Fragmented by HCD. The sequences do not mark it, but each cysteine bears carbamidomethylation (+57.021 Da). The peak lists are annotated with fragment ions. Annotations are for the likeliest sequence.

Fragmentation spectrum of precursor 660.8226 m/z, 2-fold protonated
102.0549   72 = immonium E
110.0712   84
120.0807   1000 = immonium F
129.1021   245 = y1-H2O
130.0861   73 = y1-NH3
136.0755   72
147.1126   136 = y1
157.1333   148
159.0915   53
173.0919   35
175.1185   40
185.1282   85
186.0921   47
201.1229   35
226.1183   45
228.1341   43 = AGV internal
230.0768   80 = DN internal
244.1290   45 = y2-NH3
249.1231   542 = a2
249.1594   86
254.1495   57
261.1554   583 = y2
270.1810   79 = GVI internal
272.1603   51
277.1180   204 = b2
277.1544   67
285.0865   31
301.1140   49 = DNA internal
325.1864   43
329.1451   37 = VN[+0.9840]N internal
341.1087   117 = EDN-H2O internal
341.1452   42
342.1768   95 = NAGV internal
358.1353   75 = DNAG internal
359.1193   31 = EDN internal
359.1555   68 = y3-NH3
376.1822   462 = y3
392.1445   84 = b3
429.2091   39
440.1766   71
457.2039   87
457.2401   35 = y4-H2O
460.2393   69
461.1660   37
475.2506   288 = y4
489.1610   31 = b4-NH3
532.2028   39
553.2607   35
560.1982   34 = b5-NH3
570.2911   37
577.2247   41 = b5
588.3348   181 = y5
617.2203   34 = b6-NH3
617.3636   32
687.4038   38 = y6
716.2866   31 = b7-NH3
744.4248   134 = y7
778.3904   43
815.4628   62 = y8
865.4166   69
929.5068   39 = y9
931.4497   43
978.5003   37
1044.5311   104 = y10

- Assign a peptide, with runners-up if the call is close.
  #1 FEDNAGVIVN[+0.9840]NK - 95%

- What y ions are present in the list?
  y1, y2, y3, y4, y5, y6, y7, y8, y9 and y10.

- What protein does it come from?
  Large ribosomal subunit protein uL14 (RPL23, P62829), residues 98 to 109.